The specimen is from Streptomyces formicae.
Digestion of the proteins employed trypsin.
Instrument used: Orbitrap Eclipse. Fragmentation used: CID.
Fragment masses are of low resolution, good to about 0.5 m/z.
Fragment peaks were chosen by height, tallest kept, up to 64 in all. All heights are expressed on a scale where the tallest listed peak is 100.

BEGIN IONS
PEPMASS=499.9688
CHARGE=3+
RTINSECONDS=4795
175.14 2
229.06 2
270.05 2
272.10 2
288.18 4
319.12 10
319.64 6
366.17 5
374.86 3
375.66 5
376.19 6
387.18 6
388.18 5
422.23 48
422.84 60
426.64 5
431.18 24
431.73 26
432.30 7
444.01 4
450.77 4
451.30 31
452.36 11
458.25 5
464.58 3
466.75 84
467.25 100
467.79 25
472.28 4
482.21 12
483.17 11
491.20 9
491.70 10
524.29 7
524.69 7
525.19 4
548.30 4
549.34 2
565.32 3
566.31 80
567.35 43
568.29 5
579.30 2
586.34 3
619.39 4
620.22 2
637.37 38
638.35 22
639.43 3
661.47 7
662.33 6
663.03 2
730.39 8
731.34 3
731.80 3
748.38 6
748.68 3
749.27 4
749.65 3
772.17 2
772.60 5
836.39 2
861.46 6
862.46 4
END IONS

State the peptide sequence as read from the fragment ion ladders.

The precursor, m/z 499.9688 with charge state 3+, has neutral mass 1496.885 Da.

y ions: C-terminus first, starting mass water plus a proton (19.018):
y1 451.30: +432.28 = K(+304.21)
y2 566.31: +115.01 = D
y3 637.37: +71.06 = A
The whole peptide (MH+) lies 860.52 above the last y ion, matching a gap, left open

Stepping through the b ions from the N-terminus, beginning from a proton (1.007):
b1 491.20: +490.19 = W with the terminal +304.21
b3 661.47: +170.27 = a gap, perhaps A + V, or G + L/I
b4 748.38: +86.91 = S
b5 861.46: +113.08 = L/I
Whole peptide (MH+, less water) minus the last b ion: 618.42 = a gap, perhaps K(+304.21) + W

Reading, N- to C-terminus: [TMTpro]-W{170.27}SLADK[TMTpro] (unresolved stretches are given as masses). Mass does not tell L from I, so L stands for either.

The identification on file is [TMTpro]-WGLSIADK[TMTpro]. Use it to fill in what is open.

The gap of 170.27 is GL, calculated 170.106.
Total: 1496.885 Da calculated, 1496.885 Da from the precursor.

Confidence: 99%
Labelled peaks:
* 451.30 = y1 +K[TMTpro]
* 566.31 = y2 +D
* 637.37 = y3 +A
* 319.12 = y3++
* 491.20 = b1 +[TMTpro]-W
* 661.47 = b3 +GL
* 748.38 = b4 +S
* 861.46 = b5 +I
* 431.73 = b5++
* 467.25 = b6++ +A
* 524.29 = b7++ +D
* 619.39 = y3-H2O
* 730.39 = b4-H2O
* 422.23 = b5-H2O++
* 452.36 = y1 13C
* 731.34 = b4-H2O 13C
* 862.46 = b5 13C